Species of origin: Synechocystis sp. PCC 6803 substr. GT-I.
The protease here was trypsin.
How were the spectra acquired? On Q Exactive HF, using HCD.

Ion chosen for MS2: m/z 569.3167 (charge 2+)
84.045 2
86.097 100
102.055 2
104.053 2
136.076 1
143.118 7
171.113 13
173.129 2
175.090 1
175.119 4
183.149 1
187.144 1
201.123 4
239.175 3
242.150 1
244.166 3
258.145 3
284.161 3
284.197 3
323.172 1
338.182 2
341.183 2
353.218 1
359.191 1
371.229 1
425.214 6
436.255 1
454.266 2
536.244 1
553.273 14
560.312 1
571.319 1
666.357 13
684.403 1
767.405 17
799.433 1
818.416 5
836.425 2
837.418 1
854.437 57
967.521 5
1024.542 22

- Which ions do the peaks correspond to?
  175.12	y1 +R
338.18	y2 +Y
425.21	y3 +S
553.27	y4 +Q
666.36	y5 +I
767.41	y6 +T
854.44	y7 +S
967.52	y8 +I
1024.54	y9 +G
171.11	b2 +IG
284.20	b3 +I
371.23	b4 +S
536.24	y4-NH3
836.43	y7-H2O
837.42	y7-NH3
353.22	b4-H2O
454.27	b5-H2O
143.12	a2
560.31	prec-H2O^2
173.13	int(IS-CO)
201.12	int(IS)
242.15	int(IQ)
258.15	int(GIS)
359.19	int(GIST)
84.05	immonium Q-NH3
86.10	immonium L/I
136.08	immonium Y

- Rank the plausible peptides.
  IGISTIQSYR
Est. probability: 99%

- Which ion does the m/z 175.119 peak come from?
  What appears at m/z 175.119 is y1, namely the last residue (R), charge 1+.

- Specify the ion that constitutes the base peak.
  That peak, m/z 86.097, is immonium L/I: the immonium ion of leucine or isoleucine.

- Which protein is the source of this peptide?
  Ferredoxin-dependent glutamate synthase 1 (gltB, P55037), residues 754 to 763.